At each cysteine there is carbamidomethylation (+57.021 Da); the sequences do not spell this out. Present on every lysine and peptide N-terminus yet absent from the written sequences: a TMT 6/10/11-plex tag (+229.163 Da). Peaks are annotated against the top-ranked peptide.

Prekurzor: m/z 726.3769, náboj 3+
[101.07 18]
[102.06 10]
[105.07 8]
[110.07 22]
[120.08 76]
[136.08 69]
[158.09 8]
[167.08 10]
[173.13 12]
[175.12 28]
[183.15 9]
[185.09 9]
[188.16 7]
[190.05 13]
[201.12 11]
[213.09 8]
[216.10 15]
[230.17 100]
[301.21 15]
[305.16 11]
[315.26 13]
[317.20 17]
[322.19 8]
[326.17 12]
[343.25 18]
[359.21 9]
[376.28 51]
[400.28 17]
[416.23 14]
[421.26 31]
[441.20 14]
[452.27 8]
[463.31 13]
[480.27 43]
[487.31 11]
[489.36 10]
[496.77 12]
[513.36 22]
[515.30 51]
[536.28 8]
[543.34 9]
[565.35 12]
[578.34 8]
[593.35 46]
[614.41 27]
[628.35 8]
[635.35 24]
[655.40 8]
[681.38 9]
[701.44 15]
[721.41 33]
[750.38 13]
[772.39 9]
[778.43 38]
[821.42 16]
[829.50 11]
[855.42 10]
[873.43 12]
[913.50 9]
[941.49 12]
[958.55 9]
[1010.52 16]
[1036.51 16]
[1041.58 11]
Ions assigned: [(175.12, "y1 +R"), (322.19, "y2 +F"), (421.26, "y3 +V"), (536.28, "y4 +D"), (635.35, "y5 +V"), (750.38, "y6 +D"), (821.42, "y7 +A"), (1036.51, "y9 +SQ"), (317.20, "b1 +S"), (480.27, "b2 +Y"), (593.35, "b3 +I"), (721.41, "b4 +Q"), (778.43, "b5 +G"), (941.49, "b6 +Y"), (158.09, "y1-NH3"), (305.16, "y2-NH3"), (1010.52, "b7-H2O"), (452.27, "a2"), (565.35, "a3"), (913.50, "a6"), (173.13, "SL-CO internal"), (201.12, "SL internal"), (216.10, "SQ internal"), (101.07, "immonium Q"), (120.08, "immonium F"), (136.08, "immonium Y"), (230.17, "whole tag")]
Candidates, best first:
#1 SYIQGYSLSQADVDVFR | 99%
Modified residues: only the fixed ones | Formula: C95[13C]4H150N23[15N]O31 | Calculated mass: 2176.1003 Da | Precursor mass error: +3.9 ppm | Explained intensity: 57% | Bonds covered: 14 of 16 | Protein's organism: Mus musculus

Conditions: Sample species: Mus musculus. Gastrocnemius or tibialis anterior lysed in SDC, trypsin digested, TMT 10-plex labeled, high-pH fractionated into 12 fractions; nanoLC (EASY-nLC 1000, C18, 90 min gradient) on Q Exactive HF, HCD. Recorded for this sample: material: skeletal muscle. Proteins were digested with trypsin. Measured on Q Exactive HF.